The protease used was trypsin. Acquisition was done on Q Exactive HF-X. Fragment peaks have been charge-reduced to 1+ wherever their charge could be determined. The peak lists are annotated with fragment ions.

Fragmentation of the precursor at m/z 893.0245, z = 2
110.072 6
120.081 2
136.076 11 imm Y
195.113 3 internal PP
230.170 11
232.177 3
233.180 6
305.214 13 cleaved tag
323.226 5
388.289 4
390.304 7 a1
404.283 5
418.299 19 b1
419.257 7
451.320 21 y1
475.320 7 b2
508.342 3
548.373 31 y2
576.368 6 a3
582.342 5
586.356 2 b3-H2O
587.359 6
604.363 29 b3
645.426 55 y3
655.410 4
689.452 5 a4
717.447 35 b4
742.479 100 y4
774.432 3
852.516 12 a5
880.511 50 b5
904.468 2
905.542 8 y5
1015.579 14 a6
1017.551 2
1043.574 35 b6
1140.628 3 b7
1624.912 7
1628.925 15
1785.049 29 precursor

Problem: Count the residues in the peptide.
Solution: The peptide is 10 residues long.

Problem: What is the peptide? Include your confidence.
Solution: [+304.2071]-LGELYYPPPK[+304.2071] - 0.99

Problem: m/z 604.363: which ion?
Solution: m/z 604.363: b3, the first 3 residues (LGE), charge 1+.

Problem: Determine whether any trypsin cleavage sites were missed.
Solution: No missed cleavages.

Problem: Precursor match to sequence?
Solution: Calculated m/z: 893.0258; error: -1.4 ppm.

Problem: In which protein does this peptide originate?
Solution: N-acetylserotonin O-methyltransferase-like protein (LOC103048819, A0A9F2RCY2), residues 208 to 217.